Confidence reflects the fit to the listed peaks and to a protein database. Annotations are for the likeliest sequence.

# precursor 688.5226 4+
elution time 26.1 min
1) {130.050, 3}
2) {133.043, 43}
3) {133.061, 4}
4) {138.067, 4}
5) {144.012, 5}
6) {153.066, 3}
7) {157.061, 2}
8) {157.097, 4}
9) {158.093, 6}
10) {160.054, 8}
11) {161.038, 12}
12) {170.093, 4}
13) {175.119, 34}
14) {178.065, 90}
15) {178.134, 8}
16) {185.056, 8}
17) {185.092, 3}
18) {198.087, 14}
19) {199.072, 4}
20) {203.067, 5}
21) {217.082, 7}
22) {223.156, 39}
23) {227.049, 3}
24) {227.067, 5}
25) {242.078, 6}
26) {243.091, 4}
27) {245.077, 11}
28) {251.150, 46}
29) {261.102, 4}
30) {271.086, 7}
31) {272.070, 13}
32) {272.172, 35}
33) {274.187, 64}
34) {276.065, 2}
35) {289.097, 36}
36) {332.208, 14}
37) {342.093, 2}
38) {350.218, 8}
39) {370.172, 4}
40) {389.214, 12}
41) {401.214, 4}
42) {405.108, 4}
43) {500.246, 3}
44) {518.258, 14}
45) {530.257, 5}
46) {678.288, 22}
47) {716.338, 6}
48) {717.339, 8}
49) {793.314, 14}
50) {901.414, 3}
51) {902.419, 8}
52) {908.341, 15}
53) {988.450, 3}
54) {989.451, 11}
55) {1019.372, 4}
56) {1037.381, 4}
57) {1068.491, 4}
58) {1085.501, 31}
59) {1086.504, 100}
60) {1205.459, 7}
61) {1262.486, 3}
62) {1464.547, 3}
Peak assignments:
mz,ion
175.119,y1+ +R
274.187,y2+ +V
389.214,y3+ +D
518.258,y4+ +E
678.288,y5+ +C(cam)
793.314,y6+ +D
908.341,y7+ +D
1037.381,y8+ +E
251.150,b2+ +HL
350.218,b3+ +V
158.093,y1-NH3+
500.246,y4-H2O+
1019.372,y8-H2O+
332.208,b3-H2O+
223.156,a2+
405.108,int DC(cam)E
133.043,imm C(cam)
Likeliest peptide: HLVC(cam)NGDRDC(cam)LDGSDEDDC(cam)EDVR (0.90)
PTMs: carbamidomethylation on C4, carbamidomethylation on C10 and carbamidomethylation on C19 | Chemical formula: C104H163N35O47S3 | Mass error: +0.4 ppm | Matched intensity: 40% | Bonds covered: 10 of 22 | Protein match: Complement C8 alpha chain (C8A, A0A5F5PQS3) | Residues: 115-137 | Species: Equus caballus | Neutral mass: 2750.061 Da | Stretches of unproven order: H1-L2, C4-D15
Another precursor seems to contribute: C(cam)QPSGQWEEPR, 2+, precursor 687.30. Ions: y2+ 272.172, b2+ 289.097, y3+ 401.214, y4+ 530.257, y5+ 716.338, y7+ 901.414, y8+ 988.450, y9+ 1085.501

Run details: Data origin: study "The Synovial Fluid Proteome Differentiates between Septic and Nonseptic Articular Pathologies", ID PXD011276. Sample: Equus caballus. Sample conditions: material: synovial fluid; health: healthy; collection: post mortem, abattoir; extract: ProteoMiner low-abundance protein enrichment, on-bead tryptic digest. Peptides were produced with trypsin as the protease. Spectra from Q Exactive.